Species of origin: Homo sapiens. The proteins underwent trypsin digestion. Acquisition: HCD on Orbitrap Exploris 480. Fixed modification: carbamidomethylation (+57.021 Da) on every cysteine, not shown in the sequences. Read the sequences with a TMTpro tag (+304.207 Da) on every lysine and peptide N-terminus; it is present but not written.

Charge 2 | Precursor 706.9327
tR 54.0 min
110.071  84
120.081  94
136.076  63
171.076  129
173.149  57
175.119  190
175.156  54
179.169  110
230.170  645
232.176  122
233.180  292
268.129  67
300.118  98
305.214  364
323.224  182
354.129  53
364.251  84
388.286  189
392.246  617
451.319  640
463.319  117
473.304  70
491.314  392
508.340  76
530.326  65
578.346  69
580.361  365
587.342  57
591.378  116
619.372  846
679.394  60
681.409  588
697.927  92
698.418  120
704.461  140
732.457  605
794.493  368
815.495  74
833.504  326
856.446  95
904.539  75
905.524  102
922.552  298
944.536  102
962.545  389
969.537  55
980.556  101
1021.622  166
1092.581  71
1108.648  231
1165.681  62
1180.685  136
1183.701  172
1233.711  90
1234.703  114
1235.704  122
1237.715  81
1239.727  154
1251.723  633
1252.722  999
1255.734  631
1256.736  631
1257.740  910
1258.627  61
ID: SVQLTEK (confidence 99%)
Modified residues: only the fixed ones
Molecular formula: C50[13C]14H111N11[15N]4O19
Calculated monoisotopic mass: 1411.8532 Da
Error: -1.6 ppm
Intensity explained: 47%
Backbone bonds with an ion: 6 of 6
Precursor neutral mass: 1411.851 Da
Residues the ladder does not order: none
Labelled peaks:
110.071  84 [?]
120.081  94 [?]
136.076  63 [?]
171.076  129 [?]
173.149  57 [?]
175.119  190 [?]
175.156  54 [?]
179.169  110 [?]
230.170  645 [?]
232.176  122 [?]
233.180  292 [?]
268.129  67 [?]
300.118  98 [?]
305.214  364 [cleaved tag]
323.224  182 [?]
354.129  53 [?]
364.251  84 [a1]
388.286  189 [?]
392.246  617 [b1]
451.319  640 [y1]
463.319  117 [a2]
473.304  70 [b2-H2O]
491.314  392 [b2]
508.340  76 [?]
530.326  65 [?]
578.346  69 [?]
580.361  365 [y2]
587.342  57 [?]
591.378  116 [a3]
619.372  846 [b3]
679.394  60 [?]
681.409  588 [y3]
697.927  92 [precursor-H2O(2+)]
698.418  120 [precursor-NH3(2+)]
704.461  140 [a4]
732.457  605 [b4]
794.493  368 [y4]
815.495  74 [b5-H2O]
833.504  326 [b5]
856.446  95 [?]
904.539  75 [y5-H2O]
905.524  102 [y5-NH3]
922.552  298 [y5]
944.536  102 [b6-H2O]
962.545  389 [b6]
969.537  55 [?]
980.556  101 [?]
1021.622  166 [y6]
1092.581  71 [?]
1108.648  231 [?]
1165.681  62 [?]
1180.685  136 [?]
1183.701  172 [?]
1233.711  90 [?]
1234.703  114 [?]
1235.704  122 [?]
1237.715  81 [?]
1239.727  154 [?]
1251.723  633 [?]
1252.722  999 [?]
1255.734  631 [?]
1256.736  631 [?]
1257.740  910 [?]
1258.627  61 [?]